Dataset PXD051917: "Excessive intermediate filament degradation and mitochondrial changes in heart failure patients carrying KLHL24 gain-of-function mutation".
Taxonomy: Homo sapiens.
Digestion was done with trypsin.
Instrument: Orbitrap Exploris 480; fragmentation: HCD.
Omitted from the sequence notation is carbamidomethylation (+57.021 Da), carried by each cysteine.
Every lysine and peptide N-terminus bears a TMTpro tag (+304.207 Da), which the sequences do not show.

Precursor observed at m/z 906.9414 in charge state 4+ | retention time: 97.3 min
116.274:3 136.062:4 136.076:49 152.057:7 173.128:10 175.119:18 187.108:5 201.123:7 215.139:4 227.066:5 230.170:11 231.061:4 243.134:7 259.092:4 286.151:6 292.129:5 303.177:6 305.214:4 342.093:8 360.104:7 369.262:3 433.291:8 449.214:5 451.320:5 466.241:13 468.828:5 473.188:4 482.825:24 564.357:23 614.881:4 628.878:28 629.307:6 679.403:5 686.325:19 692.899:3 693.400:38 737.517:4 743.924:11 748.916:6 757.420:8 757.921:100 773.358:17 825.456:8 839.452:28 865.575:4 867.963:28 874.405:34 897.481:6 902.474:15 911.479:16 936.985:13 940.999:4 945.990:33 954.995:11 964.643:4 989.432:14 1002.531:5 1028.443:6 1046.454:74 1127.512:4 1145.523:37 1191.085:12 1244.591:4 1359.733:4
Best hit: KQVYEEEYGSSLEDDVVGDTSGYYQR
ID confidence: confident
Runners-up: none found
Calculated mass: 3623.7401 Da
Intensity explained: 88%
Protein: Annexin A5 (ANXA5, P08758)
Residues: 126-151
Precursor neutral mass: 3623.736 Da
Cleavage: one end was not made by the enzyme
Fragment ions: y1 = 175.119, y2 = 303.177, y3 = 466.241, y4 = 629.307, y5 = 686.325, y6 = 773.358, y7 = 874.405, y8 = 989.432, y9 = 1046.454, y10 = 1145.523, y11 = 1244.591, b1 = 737.517, b1^2 = 369.262, b2 = 865.575, b2^2 = 433.291, b3 = 964.643, b3^2 = 482.825, b4^2 = 564.357, b5^2 = 628.878, b6^2 = 693.400, b7^2 = 757.921, b8^2 = 839.452, b9^2 = 867.963, b10^2 = 911.479, b11^2 = 954.995, b15^2 = 1191.085, y2-NH3 = 286.151, y3-NH3 = 449.214, y9-H2O = 1028.443, y10-H2O = 1127.512, b7-H2O^2 = 748.916, b10-H2O^2 = 902.474, b11-H2O^2 = 945.990, b12-H2O^2 = 1002.531, int(SL-CO) = 173.128, int(SL) = 201.123, int(LE-CO) = 215.139, int(DD) = 231.061, int(LE) = 243.134, int(EE) = 259.092, int(YQ) = 292.129, int(EDD-H2O) = 342.093, int(EDD) = 360.104, int(LEDD) = 473.188, immonium Y = 136.076, whole tag = 305.214